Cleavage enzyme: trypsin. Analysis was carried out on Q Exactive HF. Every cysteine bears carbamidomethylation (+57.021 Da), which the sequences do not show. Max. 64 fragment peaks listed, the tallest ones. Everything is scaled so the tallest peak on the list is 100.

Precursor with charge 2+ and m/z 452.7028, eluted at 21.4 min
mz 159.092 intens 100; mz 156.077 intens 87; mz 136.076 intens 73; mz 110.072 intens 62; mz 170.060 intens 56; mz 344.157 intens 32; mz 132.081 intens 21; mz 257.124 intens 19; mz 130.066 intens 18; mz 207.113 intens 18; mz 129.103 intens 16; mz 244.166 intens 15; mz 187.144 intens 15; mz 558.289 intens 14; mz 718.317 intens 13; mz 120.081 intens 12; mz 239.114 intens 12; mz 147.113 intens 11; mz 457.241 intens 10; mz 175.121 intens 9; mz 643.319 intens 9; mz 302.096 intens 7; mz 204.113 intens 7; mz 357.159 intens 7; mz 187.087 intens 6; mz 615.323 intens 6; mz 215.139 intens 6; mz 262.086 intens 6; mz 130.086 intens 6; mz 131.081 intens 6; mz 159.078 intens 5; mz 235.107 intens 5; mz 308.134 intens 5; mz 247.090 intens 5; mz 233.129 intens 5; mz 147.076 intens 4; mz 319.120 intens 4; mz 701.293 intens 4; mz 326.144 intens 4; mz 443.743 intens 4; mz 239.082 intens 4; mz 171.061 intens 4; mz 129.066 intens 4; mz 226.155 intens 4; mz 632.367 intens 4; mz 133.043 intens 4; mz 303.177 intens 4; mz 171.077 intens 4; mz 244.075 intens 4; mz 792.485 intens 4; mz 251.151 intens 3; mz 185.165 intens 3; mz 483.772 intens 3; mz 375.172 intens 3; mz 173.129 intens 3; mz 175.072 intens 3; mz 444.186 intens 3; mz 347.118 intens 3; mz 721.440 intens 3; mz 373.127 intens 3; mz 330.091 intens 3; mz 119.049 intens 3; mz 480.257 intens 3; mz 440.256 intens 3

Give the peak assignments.
159.09 immonium W, 156.08 y1, 110.07 immonium H, 344.16 y3, 257.12 y2, 187.14 internal TI-CO, 558.29 y5, 718.32 y6, 239.11 y2-H2O, 457.24 y4, 357.16 internal CTI-H2O, 215.14 internal TI, 262.09 internal CT, 319.12 a2, 326.14 y3-H2O, 133.04 immonium C(cam), 244.08 internal CT-H2O, 375.17 internal CTI, 444.19 p-NH3 2+, 347.12 b2

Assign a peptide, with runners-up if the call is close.
WCTISTH
Chance of being right: 0.99
Not ruled out: none found